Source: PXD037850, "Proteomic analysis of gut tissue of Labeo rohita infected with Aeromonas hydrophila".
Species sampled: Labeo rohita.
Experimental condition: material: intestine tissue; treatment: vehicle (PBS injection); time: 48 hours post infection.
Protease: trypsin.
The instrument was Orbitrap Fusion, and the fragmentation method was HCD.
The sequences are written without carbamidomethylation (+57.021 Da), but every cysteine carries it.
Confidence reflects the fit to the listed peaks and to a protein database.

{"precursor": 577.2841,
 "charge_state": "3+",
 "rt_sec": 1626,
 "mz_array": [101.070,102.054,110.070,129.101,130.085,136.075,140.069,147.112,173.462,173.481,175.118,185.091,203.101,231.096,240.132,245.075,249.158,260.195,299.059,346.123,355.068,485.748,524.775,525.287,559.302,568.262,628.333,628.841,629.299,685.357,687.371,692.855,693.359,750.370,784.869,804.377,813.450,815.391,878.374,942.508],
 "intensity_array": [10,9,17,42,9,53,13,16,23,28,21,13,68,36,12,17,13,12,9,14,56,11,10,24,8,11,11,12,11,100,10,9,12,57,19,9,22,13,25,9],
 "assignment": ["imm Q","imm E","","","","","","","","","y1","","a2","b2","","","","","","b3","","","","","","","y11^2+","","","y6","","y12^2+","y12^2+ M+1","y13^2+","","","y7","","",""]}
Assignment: TEDEVTNQKPAQVDR - 90%
Formula: C70H116N22O29
Calculated mass: 1728.8279 Da
Mass error: +1.5 ppm
Bond coverage: 6 of 14
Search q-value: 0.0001
From protein: von Willebrand factor A domain-containing 5A-like protein (ROHU_026883, A0A498MDM8)
Stretches of unproven order: T1-E2, V5-Q8, P10-D14